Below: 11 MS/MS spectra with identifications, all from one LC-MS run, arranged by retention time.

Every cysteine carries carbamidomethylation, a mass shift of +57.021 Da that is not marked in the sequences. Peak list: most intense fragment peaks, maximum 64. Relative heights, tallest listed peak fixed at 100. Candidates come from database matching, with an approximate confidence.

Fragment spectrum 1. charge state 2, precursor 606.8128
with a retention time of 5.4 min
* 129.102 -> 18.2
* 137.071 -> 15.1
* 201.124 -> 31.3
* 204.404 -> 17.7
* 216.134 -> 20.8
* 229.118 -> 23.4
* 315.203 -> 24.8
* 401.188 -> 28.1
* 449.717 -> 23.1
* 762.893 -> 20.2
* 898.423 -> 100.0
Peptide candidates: {"SKVPHMDKDR": 0.90}
Formula: C50H85N17O16S
Precursor error: +2.4 ppm
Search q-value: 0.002
Peak labels: 898.423: y7; 401.188: y6^2+; 315.203: b3; 449.717: y7^2+; 216.134: b2

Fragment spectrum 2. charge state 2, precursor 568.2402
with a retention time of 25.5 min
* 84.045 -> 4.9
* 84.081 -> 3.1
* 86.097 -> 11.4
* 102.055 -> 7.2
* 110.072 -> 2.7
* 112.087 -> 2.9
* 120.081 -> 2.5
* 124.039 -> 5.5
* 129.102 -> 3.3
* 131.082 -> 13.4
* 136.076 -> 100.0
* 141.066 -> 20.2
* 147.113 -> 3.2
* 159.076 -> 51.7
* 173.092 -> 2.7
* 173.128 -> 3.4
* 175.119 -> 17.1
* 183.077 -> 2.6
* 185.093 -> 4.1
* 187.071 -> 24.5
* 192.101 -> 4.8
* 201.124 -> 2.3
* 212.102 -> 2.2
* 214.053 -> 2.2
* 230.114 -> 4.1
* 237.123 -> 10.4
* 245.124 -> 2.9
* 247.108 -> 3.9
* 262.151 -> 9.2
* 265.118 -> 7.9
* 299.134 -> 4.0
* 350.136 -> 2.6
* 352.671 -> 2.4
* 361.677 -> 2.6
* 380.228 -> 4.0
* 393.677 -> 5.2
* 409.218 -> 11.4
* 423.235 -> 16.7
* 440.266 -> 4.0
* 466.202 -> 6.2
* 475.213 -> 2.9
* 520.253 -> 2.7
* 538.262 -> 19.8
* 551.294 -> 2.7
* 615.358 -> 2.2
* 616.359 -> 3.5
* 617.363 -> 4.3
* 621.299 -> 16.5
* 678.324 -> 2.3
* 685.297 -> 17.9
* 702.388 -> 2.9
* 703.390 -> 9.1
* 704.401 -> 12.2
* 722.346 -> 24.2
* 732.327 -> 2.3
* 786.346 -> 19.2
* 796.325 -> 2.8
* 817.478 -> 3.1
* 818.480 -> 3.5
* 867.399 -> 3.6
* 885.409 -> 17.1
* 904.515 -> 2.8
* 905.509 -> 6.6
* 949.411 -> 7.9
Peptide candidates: {"GEYTM[Oxidation]EFSR": 0.99}
Formula: C48H70N12O18S
Precursor error: +0.6 ppm
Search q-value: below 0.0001
Peak labels: 136.076: immonium Y; 159.076: a2; 187.071: b2; 722.346: y6-64; 538.262: y4; 786.346: y6; 685.297: y5; 175.119: y1; 885.409: y7-64; 621.299: y5-64; 409.218: y3; 237.123: int. YT-28; 262.151: y2; 949.411: y7; 265.118: int. YT; 102.055: immonium E; 466.202: y7-18^2+; 393.677: y6^2+; 84.045: immonium E-18; 247.108: int. YT-18; 112.087: immonium R-17; 245.124: y2-17; 475.213: y7^2+; 520.253: y4-18; 361.677: y6-64^2+; 350.136: b3; 120.081: immonium F

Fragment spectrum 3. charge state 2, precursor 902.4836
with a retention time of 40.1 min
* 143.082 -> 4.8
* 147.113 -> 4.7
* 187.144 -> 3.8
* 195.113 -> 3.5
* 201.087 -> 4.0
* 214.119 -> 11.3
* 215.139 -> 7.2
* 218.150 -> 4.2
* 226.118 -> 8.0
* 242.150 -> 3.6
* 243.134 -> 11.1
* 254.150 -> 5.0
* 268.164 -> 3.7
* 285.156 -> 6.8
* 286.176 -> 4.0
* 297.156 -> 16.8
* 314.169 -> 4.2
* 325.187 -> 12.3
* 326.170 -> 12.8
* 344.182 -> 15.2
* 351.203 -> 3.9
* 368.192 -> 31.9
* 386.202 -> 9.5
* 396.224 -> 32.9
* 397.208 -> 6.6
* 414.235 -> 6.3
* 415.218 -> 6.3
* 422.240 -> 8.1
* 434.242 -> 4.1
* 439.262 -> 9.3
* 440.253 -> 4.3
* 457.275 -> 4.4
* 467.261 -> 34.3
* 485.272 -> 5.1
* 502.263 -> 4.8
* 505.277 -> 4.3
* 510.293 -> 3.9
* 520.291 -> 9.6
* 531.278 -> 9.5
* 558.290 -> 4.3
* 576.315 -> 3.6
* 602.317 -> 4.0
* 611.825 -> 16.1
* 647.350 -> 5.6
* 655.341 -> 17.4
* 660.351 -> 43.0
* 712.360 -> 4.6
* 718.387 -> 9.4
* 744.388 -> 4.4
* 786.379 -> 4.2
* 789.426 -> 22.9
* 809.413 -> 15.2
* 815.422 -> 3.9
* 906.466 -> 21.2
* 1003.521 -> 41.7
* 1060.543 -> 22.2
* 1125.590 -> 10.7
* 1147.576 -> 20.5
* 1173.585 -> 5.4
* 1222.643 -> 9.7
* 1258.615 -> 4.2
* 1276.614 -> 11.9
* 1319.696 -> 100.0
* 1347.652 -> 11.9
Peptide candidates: {"AAAATVPPPAAAAAAAPATDK": 0.99}
Formula: C79H130N22O26
Precursor error: -0.0 ppm
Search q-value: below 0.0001
Peak labels: 1319.696: y15; 660.351: y15^2+; 467.261: b6-18; 368.192: b5-18; 655.341: y7-18; 611.825: y14^2+; 214.119: b3; 1125.590: y13; 1222.643: y14; 386.202: b5; 531.278: y5; 285.156: b4; 485.272: b6; 143.082: b2; 147.113: y1; 744.388: y8; 457.275: a6; 505.277: int. PPPAAA; 434.242: int. PPPAA; 602.317: y6; 815.422: y9; 195.113: int. PP

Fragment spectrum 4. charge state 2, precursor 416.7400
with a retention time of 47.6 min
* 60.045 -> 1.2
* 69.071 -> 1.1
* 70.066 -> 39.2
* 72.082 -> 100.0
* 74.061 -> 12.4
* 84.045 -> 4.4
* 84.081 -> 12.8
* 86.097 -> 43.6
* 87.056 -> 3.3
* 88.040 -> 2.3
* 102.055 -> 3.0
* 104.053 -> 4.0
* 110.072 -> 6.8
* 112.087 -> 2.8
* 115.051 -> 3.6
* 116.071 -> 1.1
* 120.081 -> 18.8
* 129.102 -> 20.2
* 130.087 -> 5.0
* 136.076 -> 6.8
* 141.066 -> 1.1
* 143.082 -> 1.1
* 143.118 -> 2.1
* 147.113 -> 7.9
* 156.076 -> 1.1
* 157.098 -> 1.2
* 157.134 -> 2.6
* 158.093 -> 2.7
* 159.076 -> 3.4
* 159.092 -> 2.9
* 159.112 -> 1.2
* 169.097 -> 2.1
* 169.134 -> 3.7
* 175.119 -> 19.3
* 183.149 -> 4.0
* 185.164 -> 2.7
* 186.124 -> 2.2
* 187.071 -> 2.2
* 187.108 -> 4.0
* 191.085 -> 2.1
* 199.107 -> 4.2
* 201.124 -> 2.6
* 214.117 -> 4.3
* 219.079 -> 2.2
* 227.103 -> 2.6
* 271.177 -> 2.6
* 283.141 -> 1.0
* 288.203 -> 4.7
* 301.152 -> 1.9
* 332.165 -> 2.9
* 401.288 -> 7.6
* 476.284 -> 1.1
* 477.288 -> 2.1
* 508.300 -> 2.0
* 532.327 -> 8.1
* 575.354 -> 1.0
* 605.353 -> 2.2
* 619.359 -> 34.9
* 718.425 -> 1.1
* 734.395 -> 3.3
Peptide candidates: {"GGVSMLLR": 0.99}
Formula: C35H65N11O10S
Precursor error: +2.1 ppm
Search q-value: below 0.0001
Peak labels: 72.082: immonium V; 86.097: immonium L/I; 619.359: y5; 129.102: int. GV-28; 175.119: y1; 532.327: y4; 401.288: y3; 288.203: y2; 214.117: b3; 104.053: immonium M; 187.108: int. VS; 115.051: b2; 87.056: a2; 332.165: int. SML; 112.087: immonium R-17; 158.093: y1-17; 271.177: y2-17; 219.079: int. SM; 186.124: a3; 169.097: int. VS-18; 191.085: int. SM-28; 301.152: b4; 60.045: immonium S; 159.112: int. VS-28; 157.098: int. GV; 718.425: y6; 283.141: b4-18

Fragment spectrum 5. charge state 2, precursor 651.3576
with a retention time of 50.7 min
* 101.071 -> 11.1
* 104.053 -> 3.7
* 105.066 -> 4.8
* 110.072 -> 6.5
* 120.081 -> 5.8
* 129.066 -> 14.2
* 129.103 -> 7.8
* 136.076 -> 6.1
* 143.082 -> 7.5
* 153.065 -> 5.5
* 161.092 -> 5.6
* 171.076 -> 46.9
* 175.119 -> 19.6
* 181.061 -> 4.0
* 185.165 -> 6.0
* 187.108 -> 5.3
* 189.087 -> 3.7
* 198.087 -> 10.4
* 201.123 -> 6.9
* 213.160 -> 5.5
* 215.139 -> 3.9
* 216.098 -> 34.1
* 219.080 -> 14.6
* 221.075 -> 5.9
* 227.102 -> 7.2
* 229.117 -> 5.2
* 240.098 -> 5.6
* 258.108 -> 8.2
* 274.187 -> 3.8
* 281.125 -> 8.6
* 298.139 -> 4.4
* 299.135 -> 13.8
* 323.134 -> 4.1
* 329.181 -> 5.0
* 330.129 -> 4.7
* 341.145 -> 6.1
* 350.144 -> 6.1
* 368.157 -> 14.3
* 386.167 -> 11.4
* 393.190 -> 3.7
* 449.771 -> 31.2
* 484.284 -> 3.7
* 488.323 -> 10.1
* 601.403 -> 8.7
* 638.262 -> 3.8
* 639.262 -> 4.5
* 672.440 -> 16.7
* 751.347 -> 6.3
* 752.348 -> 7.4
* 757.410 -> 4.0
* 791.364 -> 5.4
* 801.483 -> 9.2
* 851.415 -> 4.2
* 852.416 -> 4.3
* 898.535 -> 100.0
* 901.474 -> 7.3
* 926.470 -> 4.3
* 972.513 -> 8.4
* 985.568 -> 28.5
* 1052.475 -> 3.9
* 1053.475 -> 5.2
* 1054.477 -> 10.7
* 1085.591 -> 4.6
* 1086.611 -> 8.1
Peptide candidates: {"GASTSPEALTLVR": 0.99}
Formula: C55H96N16O20
Precursor error: +1.5 ppm
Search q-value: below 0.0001
Peak labels: 898.535: y8; 171.076: int. ST-18; 216.098: b3; 449.771: y8^2+; 985.568: y9; 175.119: y1; 672.440: y6; 129.066: b2; 299.135: b4-18; 386.167: b5-18; 101.071: a2; 198.087: b3-18; 488.323: y4; 801.483: y7; 601.403: y5; 1086.611: y10; 227.102: int. PE; 185.165: int. LV-28; 161.092: int. ST-28; 213.160: int. LV; 298.139: int. PEA; 215.139: int. LT; 274.187: y2; 189.087: int. ST; 484.284: y9-18^2+

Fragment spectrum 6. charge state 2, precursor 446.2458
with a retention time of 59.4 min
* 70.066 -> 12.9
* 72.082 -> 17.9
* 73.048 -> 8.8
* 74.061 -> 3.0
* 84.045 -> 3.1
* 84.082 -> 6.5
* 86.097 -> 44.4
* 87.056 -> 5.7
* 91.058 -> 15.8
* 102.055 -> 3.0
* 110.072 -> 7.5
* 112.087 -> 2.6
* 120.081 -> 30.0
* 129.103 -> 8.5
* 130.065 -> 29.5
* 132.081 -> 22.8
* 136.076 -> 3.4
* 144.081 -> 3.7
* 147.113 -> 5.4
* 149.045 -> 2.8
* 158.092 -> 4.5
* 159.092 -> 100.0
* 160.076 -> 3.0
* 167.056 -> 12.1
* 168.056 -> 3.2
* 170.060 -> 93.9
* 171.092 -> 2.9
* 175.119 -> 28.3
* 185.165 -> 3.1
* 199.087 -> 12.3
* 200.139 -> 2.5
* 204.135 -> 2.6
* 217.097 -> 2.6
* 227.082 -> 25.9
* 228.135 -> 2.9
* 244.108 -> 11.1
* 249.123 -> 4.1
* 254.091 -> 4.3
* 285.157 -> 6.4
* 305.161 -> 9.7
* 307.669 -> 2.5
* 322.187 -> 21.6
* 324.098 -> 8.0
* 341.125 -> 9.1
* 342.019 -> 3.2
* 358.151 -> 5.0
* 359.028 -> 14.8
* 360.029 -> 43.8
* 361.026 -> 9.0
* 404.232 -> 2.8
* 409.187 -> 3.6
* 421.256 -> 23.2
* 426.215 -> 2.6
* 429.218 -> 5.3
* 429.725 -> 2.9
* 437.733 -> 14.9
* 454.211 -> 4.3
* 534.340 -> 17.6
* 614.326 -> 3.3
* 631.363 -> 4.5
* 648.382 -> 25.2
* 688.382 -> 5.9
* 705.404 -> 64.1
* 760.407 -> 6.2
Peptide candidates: {"WGNLVFR": 0.99}
Formula: C43H62N12O9
Precursor error: +0.9 ppm
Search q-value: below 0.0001
Peak labels: 159.092: immonium W; 705.404: y6; 86.097: immonium L/I; 120.081: immonium F; 175.119: y1; 648.382: y5; 421.256: y3; 322.187: y2; 72.082: immonium V; 534.340: y4; 437.733: p-17^2+; 244.108: b2; 305.161: y2-17; 341.125: b3-17; 285.157: int. GNL; 688.382: y6-17; 87.056: immonium N; 358.151: b3; 158.092: y1-17; 454.211: b4-17; 228.135: int. NL; 404.232: y3-17; 112.087: immonium R-17; 200.139: int. NL-28

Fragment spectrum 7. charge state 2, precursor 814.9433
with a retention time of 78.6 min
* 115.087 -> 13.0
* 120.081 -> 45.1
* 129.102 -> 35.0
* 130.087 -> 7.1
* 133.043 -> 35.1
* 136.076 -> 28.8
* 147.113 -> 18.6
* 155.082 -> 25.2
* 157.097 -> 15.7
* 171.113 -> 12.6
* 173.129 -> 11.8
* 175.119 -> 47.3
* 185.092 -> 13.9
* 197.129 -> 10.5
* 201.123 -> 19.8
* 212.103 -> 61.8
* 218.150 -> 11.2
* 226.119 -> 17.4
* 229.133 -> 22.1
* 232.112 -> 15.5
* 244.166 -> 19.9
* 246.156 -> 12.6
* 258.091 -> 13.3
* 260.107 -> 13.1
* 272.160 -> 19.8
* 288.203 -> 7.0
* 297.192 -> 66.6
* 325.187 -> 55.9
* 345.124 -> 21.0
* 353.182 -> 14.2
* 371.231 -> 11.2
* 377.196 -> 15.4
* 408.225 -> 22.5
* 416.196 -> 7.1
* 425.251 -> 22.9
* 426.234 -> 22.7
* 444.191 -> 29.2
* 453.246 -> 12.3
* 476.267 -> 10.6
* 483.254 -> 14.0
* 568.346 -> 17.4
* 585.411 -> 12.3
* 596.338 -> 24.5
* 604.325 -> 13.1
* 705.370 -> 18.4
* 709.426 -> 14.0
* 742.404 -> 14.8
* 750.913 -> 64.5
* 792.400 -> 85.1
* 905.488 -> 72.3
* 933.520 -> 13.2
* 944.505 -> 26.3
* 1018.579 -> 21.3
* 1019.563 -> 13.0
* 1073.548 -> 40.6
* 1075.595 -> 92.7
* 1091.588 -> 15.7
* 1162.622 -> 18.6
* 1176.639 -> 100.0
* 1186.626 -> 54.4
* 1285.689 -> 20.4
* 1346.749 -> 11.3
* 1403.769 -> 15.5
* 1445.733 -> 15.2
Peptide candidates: {"GAPGGLTGLISTQVMAR": 0.99}
Formula: C69H121N21O22S
Precursor error: +0.3 ppm
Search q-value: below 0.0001
Peak labels: 1176.639: y11; 1075.595: y10; 792.400: y7; 905.488: y8; 750.913: y15^2+; 212.103: int. PGG; 325.187: int. PGGL; 175.119: y1; 425.251: a6; 426.234: int. PGGLT; 229.133: y2-17; 1018.579: y9; 272.160: int. GLT; 705.370: y6; 226.119: b3; 1403.769: y14; 377.196: y3; 742.404: y15-17^2+; 483.254: int. PGGLTG; 604.325: y5; 246.156: y2; 453.246: b6; 1346.749: y13; 371.231: int. GLIS; 476.267: y4

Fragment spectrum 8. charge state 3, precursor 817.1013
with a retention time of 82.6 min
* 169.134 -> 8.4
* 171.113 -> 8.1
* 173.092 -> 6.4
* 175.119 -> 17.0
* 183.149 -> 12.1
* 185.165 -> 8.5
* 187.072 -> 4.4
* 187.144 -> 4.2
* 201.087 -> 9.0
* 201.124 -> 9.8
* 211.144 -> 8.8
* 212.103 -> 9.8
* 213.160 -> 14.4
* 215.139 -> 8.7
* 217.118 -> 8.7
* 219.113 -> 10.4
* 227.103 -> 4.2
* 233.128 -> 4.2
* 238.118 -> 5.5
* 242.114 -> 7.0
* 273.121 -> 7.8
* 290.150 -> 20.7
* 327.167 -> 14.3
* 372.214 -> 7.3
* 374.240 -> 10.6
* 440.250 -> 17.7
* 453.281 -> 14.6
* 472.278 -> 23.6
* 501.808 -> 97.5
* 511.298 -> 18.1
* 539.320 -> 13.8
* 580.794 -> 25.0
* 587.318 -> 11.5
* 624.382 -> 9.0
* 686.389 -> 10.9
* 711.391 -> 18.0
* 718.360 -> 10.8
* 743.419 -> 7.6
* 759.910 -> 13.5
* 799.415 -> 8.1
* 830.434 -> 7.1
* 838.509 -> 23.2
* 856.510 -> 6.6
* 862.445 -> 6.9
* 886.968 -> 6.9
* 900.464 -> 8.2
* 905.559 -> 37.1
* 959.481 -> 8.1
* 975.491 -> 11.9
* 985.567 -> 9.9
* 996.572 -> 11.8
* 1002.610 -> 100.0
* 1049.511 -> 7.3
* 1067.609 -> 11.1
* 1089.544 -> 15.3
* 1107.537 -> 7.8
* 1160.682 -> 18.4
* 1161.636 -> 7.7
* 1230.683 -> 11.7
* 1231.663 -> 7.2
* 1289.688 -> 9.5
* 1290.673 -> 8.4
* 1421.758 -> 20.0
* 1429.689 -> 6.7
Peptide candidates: {"VPGTAIFMTGNAEGTPPALLHNLK": 0.90}
Formula: C110H177N29O32S
Precursor error: -0.6 ppm
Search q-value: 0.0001
Peak labels: 1002.610: y9; 501.808: y9^2+; 905.559: y8; 1160.682: y11; 511.298: y4; 440.250: int. PGTAI; 1089.544: b11; 453.281: y8^2+; 327.167: int. PGTA; 539.320: b6; 975.491: b10; 587.318: int. PGTAIF; 686.389: b7; 374.240: y3; 624.382: y5; 201.087: int. AE; 169.134: a2; 900.464: b9-18; 799.415: b8-18; 273.121: int. TGN; 1429.689: b15-18; 173.092: int. TA; 187.072: int. EG
Looks chimeric with: FAALYASAPGVLPLDK [z=2] - 219.113: b2; 290.150: b3; 472.278: y4; 838.509: y8; 996.572: y10; 1067.609: y11; 1161.636: b12

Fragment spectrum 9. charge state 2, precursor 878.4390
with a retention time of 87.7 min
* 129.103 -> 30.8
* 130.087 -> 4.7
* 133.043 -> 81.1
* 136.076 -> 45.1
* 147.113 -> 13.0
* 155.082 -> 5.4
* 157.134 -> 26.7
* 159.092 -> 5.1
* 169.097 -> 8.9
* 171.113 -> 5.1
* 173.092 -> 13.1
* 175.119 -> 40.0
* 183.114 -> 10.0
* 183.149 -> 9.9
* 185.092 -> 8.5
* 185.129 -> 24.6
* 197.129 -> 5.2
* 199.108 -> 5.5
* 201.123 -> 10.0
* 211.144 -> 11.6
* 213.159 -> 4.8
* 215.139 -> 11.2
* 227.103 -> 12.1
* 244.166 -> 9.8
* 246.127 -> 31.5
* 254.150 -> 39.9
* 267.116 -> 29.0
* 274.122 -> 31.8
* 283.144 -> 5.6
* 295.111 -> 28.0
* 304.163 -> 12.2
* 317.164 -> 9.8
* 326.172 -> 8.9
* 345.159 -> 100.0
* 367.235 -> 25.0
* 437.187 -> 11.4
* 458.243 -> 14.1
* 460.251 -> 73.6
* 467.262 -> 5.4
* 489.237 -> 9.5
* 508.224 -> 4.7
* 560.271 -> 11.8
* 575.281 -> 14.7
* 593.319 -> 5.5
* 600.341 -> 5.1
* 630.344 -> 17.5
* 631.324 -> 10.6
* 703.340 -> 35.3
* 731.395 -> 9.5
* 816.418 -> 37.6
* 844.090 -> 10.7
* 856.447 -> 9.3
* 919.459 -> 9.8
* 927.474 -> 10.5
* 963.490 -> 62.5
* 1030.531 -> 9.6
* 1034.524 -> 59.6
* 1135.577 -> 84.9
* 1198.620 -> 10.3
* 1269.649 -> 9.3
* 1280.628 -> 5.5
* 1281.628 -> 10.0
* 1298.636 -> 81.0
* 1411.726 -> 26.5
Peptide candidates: {"ALCLYTAFIQDGVER": 0.99}
Formula: C78H122N20O24S
Precursor error: -1.5 ppm
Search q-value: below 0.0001
Peak labels: 345.159: b3; 1135.577: y10; 133.043: immonium C(cam); 1298.636: y11; 460.251: y4; 963.490: y8; 1034.524: y9; 136.076: immonium Y; 175.119: y1; 816.418: y7; 703.340: y6; 274.122: int. LC; 246.127: int. LC-28; 157.134: a2; 1411.726: y12; 185.129: b2; 575.281: y5; 458.243: b4; 173.092: int. TA; 304.163: y2; 437.187: int. CLY; 1281.628: y11-17; 317.164: a3; 1280.628: y11-18; 155.082: int. TA-18

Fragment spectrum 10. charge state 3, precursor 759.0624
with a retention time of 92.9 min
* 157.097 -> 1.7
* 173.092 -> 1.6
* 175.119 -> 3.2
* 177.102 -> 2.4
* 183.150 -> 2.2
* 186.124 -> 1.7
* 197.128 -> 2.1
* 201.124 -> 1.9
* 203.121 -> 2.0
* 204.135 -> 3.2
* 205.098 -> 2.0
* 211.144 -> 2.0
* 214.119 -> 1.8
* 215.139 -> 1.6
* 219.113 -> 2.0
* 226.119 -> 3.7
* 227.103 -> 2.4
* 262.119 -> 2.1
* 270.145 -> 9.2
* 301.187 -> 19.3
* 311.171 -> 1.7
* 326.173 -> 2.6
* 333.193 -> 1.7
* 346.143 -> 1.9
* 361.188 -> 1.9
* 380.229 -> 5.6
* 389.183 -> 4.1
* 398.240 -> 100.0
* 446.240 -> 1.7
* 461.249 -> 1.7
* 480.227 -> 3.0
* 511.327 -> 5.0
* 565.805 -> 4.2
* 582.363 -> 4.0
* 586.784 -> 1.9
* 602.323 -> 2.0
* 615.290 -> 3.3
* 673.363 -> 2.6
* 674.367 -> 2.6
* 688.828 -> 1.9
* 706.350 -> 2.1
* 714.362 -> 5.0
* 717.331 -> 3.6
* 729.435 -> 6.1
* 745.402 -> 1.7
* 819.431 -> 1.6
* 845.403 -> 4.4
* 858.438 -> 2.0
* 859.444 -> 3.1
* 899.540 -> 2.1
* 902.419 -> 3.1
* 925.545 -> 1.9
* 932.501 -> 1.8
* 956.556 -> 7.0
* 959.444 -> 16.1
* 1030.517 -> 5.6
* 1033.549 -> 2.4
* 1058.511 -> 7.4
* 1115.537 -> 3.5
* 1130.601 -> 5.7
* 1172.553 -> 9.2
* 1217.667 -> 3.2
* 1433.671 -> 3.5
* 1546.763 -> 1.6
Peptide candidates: {"TMRPEVMGGVGGFGGLFALPPGK": 0.99}
Formula: C103H163N27O27S2
Precursor error: +0.0 ppm
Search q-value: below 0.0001
Peak labels: 398.240: y4; 301.187: y3; 959.444: b9; 1172.553: b12; 1058.511: b10; 956.556: y10; 729.435: y7; 1030.517: a10; 380.229: y4-18; 714.362: b6; 511.327: y5; 845.403: b7; 582.363: y6; 717.331: b15^2+; 1115.537: b11; 1433.671: b15; 615.290: b5; 204.135: y2; 1217.667: y13; 902.419: b8; 480.227: b9^2+; 326.173: int. PEV; 227.103: int. PE; 183.150: int. LP-28; 899.540: y9; 262.119: int. GGF; 205.098: a2; 211.144: int. LP; 219.113: int. FA; 688.828: b14^2+; 586.784: b12^2+; 361.188: int. VGGF; 214.119: int. GGV; 157.097: int. GV; 186.124: y2-18; 1546.763: b16

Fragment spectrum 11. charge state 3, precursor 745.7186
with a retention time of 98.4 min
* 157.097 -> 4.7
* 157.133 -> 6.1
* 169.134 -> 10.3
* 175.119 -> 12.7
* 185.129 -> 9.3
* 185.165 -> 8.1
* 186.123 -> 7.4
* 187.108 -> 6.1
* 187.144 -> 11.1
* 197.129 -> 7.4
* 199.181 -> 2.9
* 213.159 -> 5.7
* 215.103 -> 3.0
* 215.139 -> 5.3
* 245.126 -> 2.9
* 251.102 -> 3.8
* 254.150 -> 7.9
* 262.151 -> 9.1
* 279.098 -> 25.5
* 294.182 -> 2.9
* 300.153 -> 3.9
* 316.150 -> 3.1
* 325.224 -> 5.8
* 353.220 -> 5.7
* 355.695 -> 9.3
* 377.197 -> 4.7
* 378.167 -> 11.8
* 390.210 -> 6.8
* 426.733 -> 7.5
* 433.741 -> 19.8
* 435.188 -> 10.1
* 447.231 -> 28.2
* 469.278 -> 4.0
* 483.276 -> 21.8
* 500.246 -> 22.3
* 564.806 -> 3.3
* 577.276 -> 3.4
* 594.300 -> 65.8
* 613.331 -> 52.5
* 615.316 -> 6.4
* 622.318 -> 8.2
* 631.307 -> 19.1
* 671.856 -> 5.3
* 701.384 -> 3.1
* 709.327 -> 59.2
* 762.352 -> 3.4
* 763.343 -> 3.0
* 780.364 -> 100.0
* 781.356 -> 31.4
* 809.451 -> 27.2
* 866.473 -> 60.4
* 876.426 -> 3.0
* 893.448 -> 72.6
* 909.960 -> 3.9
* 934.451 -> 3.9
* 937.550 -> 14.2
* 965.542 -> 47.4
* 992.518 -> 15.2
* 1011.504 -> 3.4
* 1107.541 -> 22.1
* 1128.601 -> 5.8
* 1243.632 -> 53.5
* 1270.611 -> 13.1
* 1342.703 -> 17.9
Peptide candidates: {"VREDIPVGVYDVIADFGQSR": 0.99}
Formula: C99H155N27O32
Precursor error: +0.4 ppm
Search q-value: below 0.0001
Peak labels: 780.364: y7; 893.448: y8; 594.300: y5; 866.473: b8; 709.327: y6; 1243.632: b11; 613.331: b5; 965.542: b9; 447.231: y4; 809.451: b7; 279.098: int. YD; 500.246: b4; 1107.541: y10; 483.276: b9^2+; 433.741: b8^2+; 631.307: int. PVGVYD; 1342.703: b12; 992.518: y9; 937.550: a9; 1270.611: y11; 175.119: y1; 378.167: int. VYD; 169.134: int. PV-28; 435.188: int. GVYD; 185.129: int. IA; 355.695: b6^2+; 262.151: y2; 622.318: b11^2+; 185.165: int. VI-28; 254.150: int. PVG; 197.129: int. PV; 390.210: y3; 187.108: int. DV-28; 157.133: int. IA-28; 1128.601: b10; 353.220: int. PVGV; 213.159: int. VI; 671.856: b12^2+; 157.097: int. VG; 300.153: int. IAD; 251.102: int. YD-28; 577.276: y5-17; 762.352: y7-18; 564.806: b10^2+; 876.426: y8-17; 215.103: int. DV; 763.343: y7-17; 245.126: y2-17

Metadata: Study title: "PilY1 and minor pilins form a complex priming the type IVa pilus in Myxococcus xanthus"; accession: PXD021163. The specimen is from Myxococcus xanthus DK 1622. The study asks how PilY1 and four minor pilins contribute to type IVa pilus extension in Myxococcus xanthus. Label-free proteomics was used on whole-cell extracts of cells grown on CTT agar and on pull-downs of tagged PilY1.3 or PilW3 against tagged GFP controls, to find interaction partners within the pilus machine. Sample conditions: strain: DK1622 derivative. The proteins were cleaved with trypsin. Data acquired on Q Exactive.